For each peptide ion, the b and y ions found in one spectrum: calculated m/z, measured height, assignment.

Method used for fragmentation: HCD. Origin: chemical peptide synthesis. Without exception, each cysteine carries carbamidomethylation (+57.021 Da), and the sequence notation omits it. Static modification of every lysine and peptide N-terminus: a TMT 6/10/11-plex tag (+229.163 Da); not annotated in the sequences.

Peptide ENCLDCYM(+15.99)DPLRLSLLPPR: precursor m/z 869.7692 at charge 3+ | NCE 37
175.119: 320 (y1)
272.172: 80 (y2)
359.213: 170 (b1)
369.224: 320 (y3)
473.256: 120 (b2)
476.309: 30 (y8^2)
482.309: 80 (y4)
532.851: 20 (y9^2)
581.377: 999 (y10^2)
595.393: 60 (y5)
633.286: 200 (b3)
638.890: 10 (y11^2)
682.425: 160 (y6)
746.370: 100 (b4)
795.509: 190 (y7)
861.397: 430 (b5)
1021.428: 110 (b6)
1161.747: 50 (y10)
1184.491: 40 (b7)
1446.554: 10 (b9)

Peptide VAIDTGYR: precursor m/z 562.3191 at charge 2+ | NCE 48
175.119: 999 (y1)
329.239: 609 (b1)
338.182: 70 (y2)
395.204: 90 (y3)
400.276: 629 (b2)
496.251: 739 (y4)
513.360: 200 (b3)
611.278: 40 (y5)
628.387: 330 (b4)
724.362: 10 (y6)
729.434: 50 (b5)
786.456: 50 (b6)
795.400: 50 (y7)

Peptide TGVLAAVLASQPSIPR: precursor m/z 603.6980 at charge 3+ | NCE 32
175.119: 80 (y1)
272.172: 230 (y2)
285.174: 70 (y5^2)
385.256: 20 (y3)
472.288: 30 (y4)
484.780: 20 (y9^2)
487.308: 70 (b3)
569.341: 969 (y5)
600.392: 140 (b4)
671.429: 350 (b5)
697.399: 140 (y6)
742.466: 999 (b6)
784.431: 519 (y7)
841.534: 719 (b7)
855.468: 490 (y8)
954.619: 90 (b8)
968.552: 280 (y9)
1025.656: 30 (b9)
1067.621: 30 (y10)
1112.688: 20 (b10)

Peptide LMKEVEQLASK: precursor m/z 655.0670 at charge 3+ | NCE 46
343.254: 799 (b1)
376.276: 589 (y1)
416.280: 220 (b3^2)
463.308: 819 (y2)
474.295: 470 (b2)
480.801: 999 (b4^2)
530.335: 390 (b5^2)
534.345: 909 (y3)
594.857: 799 (b6^2)
647.429: 470 (y4)
658.886: 629 (b7^2)
715.428: 140 (b8^2)
745.453: 30 (y9^2)
750.947: 40 (b9^2)
775.488: 330 (y5)
810.973: 30 (y10^2)
831.553: 130 (b3)
904.530: 330 (y6)
960.595: 230 (b4)
1003.599: 170 (y7)
1059.664: 100 (b5)
1132.641: 110 (y8)
1188.706: 170 (b6)
1316.765: 80 (b7)
1429.849: 20 (b8)

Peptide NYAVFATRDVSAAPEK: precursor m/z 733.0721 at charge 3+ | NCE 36
301.689: 166 (y3^2)
337.208: 19 (y4^2)
344.213: 314 (b1)
376.276: 721 (y1)
505.318: 148 (y2)
507.276: 222 (b2)
576.822: 111 (b8^2)
578.314: 314 (b3)
602.371: 999 (y3)
634.335: 370 (b9^2)
651.864: 19 (y10^2)
673.408: 333 (y4)
677.382: 462 (b4)
687.383: 74 (y11^2)
744.445: 166 (y5)
760.917: 130 (y12^2)
762.904: 130 (b12^2)
798.423: 259 (b13^2)
824.450: 296 (b5)
831.477: 278 (y6)
845.970: 204 (y14^2)
895.488: 240 (b6)
911.470: 130 (b15^2)
927.502: 278 (y15^2)
930.546: 204 (y7)
996.535: 92 (b7)
1045.573: 166 (y8)
1267.663: 55 (b9)
1366.732: 55 (b10)
1524.801: 37 (b12)
1595.838: 74 (b13)

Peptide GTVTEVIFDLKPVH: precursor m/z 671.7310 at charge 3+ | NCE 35
156.077: 989 (y1)
255.145: 60 (y2)
287.192: 20 (b1)
352.198: 749 (y3)
355.232: 70 (y4^2)
388.239: 50 (b2)
411.774: 90 (y5^2)
469.287: 50 (y6^2)
487.308: 140 (b3)
542.821: 120 (y7^2)
588.355: 120 (b4)
599.363: 30 (y8^2)
709.456: 190 (y4)
717.398: 929 (b5)
816.466: 819 (b6)
822.540: 150 (y5)
831.498: 999 (b11^2)
880.024: 40 (b12^2)
929.551: 639 (b7)
937.567: 180 (y6)
1076.619: 40 (b8)
1084.635: 200 (y7)
1191.646: 210 (b9)
1197.719: 50 (y8)
1304.730: 40 (b10)

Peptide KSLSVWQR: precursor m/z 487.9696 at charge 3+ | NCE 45
175.119: 999 (y1)
245.132: 13 (y3^2)
294.218: 90 (b1^2)
303.178: 102 (y2)
337.734: 230 (b2^2)
394.276: 397 (b3^2)
437.792: 948 (b4^2)
487.326: 141 (b5^2)
489.257: 141 (y3)
587.428: 64 (b1)
588.325: 64 (y4)
644.395: 26 (b7^2)
674.460: 51 (b2)
675.357: 154 (y5)
787.544: 90 (b3)
788.441: 38 (y6)
874.576: 115 (b4)
875.473: 166 (y7)
973.645: 13 (b5)

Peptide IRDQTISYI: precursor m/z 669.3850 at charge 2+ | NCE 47
132.102: 290 (y1)
295.165: 387 (y2)
343.254: 644 (b1)
371.724: 515 (b4^2)
422.248: 773 (b5^2)
478.790: 274 (b6^2)
499.355: 209 (b2)
522.306: 226 (b7^2)
614.382: 999 (b3)
742.441: 161 (b4)
843.489: 403 (b5)